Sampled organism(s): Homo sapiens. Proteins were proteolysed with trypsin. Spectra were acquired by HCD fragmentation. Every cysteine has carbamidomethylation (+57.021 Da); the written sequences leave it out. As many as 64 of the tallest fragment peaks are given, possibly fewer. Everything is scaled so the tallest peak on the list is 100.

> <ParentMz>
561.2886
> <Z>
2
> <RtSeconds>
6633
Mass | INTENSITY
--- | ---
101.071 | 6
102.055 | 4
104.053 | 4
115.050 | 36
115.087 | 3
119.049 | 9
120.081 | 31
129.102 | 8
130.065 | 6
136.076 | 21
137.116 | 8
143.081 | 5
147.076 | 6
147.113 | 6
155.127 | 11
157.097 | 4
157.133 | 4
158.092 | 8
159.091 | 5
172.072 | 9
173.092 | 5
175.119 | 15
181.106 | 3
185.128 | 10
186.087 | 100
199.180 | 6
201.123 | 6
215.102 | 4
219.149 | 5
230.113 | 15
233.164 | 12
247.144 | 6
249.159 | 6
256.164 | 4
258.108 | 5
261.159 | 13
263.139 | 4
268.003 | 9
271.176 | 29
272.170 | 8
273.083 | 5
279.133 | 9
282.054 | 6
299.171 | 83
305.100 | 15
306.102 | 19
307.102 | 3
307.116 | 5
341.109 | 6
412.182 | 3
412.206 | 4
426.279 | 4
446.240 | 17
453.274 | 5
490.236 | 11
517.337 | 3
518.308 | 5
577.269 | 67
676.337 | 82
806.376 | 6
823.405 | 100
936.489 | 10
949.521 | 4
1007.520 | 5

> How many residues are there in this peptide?
Peptide length = 10 residues.

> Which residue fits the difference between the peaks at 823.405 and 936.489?
The residue mass of leucine or isoleucine (L/I) is 113.084, which matches the gap of 113.084.

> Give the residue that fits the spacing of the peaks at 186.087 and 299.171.
Gap 113.084: leucine or isoleucine (L/I), residue mass 113.084.

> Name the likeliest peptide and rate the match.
{"[Carbamyl]-AALFVSNNSR": "firm"}

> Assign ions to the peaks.
175.119 -> y_1 | 490.236 -> y_4 | 577.269 -> y_5 | 676.337 -> y_6 | 823.405 -> y_7 | 412.206 -> y_7 2+ | 936.489 -> y_8 | 1007.520 -> y_9 | 115.050 -> b_1 | 186.087 -> b_2 | 299.171 -> b_3 | 446.240 -> b_4 | 806.376 -> y_7-NH3 | 158.092 -> a_2 | 271.176 -> a_3 | 157.133 -> int(AL-CO) | 185.128 -> int(AL) | 219.149 -> int(FV-CO) | 233.164 -> int(LF-CO) | 247.144 -> int(FV) | 261.159 -> int(LF) | 120.081 -> imm F

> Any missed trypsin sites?
None were missed.

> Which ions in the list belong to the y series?
y1, y4, y5, y6, y7, y8 and y9.